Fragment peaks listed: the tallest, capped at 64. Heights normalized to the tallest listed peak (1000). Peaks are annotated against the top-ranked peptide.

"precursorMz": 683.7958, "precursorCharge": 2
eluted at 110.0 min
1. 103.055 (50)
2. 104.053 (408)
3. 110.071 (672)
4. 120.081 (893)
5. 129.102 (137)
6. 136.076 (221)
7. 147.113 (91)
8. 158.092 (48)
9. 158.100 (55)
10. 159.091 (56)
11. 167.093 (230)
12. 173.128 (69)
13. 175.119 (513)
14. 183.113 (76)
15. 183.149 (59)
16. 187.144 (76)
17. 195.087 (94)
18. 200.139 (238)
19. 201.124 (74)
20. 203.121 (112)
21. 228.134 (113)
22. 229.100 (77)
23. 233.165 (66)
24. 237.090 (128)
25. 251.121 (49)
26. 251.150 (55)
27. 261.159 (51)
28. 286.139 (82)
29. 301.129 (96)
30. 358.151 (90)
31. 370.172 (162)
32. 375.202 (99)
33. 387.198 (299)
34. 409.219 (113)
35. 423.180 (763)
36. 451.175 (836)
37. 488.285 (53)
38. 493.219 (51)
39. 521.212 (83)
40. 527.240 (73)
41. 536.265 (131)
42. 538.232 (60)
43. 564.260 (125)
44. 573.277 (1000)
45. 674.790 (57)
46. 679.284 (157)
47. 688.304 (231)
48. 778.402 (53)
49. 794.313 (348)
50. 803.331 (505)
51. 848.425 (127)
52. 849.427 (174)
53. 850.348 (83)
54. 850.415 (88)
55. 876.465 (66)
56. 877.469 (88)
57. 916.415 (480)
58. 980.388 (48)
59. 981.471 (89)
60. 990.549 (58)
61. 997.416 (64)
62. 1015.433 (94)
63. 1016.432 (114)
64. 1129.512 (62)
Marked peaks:
175.119	y1
387.198	y3
573.277	y4
688.304	y5
803.331	y6
916.415	y7
527.240	y8++
451.175	b4
564.260	b5
679.284	b6
794.313	b7
980.388	b8
158.092	y1-NH3
370.172	y3-NH3
229.100	a2
423.180	a4
536.265	a5
674.790	parent-H2O++
167.093	int. GH-CO
195.087	int. GH
251.150	int. HL
110.071	H immonium
159.091	W immonium
Peptide matches:
* C(pyrocam)LGHLDDWPDR, moderate

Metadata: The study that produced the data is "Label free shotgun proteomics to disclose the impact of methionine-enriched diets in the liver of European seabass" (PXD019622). The sample originates from Dicentrarchus labrax. Experimental condition: material: liver; time: 85 days of feeding. Digestion of the proteins employed trypsin. MS used: Q Exactive.